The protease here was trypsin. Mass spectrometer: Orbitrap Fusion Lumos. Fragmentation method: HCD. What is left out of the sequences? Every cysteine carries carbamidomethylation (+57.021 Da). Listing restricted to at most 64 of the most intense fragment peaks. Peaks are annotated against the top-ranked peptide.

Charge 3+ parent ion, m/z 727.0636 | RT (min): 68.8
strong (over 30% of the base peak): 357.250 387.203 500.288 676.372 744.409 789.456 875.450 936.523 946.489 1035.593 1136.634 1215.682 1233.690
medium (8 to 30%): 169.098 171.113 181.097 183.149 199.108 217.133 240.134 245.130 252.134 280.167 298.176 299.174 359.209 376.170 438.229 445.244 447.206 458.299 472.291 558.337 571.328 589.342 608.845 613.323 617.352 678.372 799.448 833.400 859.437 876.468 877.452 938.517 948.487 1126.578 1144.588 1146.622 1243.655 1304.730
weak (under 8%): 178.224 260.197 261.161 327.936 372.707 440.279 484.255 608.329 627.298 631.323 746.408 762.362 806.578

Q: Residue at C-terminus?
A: Lysine (K)

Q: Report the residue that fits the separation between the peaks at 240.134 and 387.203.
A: Observed difference: 147.069. Matching residue: phenylalanine (F). Residue mass: 147.068.

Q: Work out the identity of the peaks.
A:
- 260.197: y2 +LK
- 357.250: y3 +P
- 458.299: y4 +T
- 589.342: y5 +M
- 676.372: y6 +S
- 789.456: y7 +L
- 936.523: y8 +F
- 1035.593: y9 +V
- 1136.634: y10 +T
- 1233.690: y11 +P
- 617.352: y11^2+
- 1304.730: y12 +A
- 169.098: b2 +PA
- 240.134: b3 +A
- 387.203: b4 +F
- 500.288: b5 +L
- 744.409: b7 +PF
- 875.450: b8 +M
- 946.489: b9 +A
- 1144.588: b11 +PT
- 1243.655: b12 +V
- 571.328: y5-18
- 1215.682: y11-18
- 1126.578: b11-18
- 359.209: a4
- 472.291: a5
- 171.113: int PT-28
- 181.097: int PT-18
- 199.108: int PT
- 217.133: int PF-28
- 245.130: int PF
- 261.161: int FL
- 280.167: int PTV-18
- 298.176: int PTV
- 376.170: int PFM
- 445.244: int PTVF
- 447.206: int PFMA

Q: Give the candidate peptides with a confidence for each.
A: {"PAAFLPFMAPTVFLSMTPLK": "99%"}

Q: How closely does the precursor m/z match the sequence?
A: The m/z should be 727.0613 in theory, so the error is +3.1 ppm.